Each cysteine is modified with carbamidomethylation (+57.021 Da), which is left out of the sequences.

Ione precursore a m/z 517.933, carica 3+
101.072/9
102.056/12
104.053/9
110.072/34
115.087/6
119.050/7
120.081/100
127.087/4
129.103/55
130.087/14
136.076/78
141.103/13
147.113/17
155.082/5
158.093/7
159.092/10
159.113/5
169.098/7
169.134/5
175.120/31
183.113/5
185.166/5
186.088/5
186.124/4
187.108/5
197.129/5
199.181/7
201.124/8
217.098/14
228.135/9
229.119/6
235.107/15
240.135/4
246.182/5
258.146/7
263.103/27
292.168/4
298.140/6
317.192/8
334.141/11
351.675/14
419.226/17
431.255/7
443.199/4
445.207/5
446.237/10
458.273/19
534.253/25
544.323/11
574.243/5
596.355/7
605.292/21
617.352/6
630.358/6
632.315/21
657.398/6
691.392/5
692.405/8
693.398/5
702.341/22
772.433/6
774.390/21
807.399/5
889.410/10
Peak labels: imm. Y at 136.076, y1-H2O at 129.103, y5 at 534.253, y7 at 702.341, y6 at 605.292, y4 at 419.226, y1 at 147.113, y7^2+ at 351.675, y1-NH3 at 130.087, imm. Q at 101.072, imm. M at 104.053, y2-NH3 at 258.146, b5-NH3^2+ at 292.168
Peptide call: MKLNISYPAN(deam)GSQK
Posterior probability: 90%
Formula: C67H110N18O22S
Calculated monoisotopic mass: 1550.7763 Da
From protein: 40S ribosomal protein S6 (NCU08502, V5INQ2)
Species: Neurospora crassa
Precursor neutral mass: 1550.777 Da

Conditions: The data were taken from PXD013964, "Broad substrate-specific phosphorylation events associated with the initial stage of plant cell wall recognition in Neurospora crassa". The analysed material came from Neurospora crassa. Experimental condition: strain: FGSC 2489; genotype: wild type; medium: Vogel's salts, pre-grown on 2% sucrose; treatment: cellobiose; dose: 0.5%; time: 2 minute. Proteins were subjected to digestion with trypsin. Spectra from Q Exactive.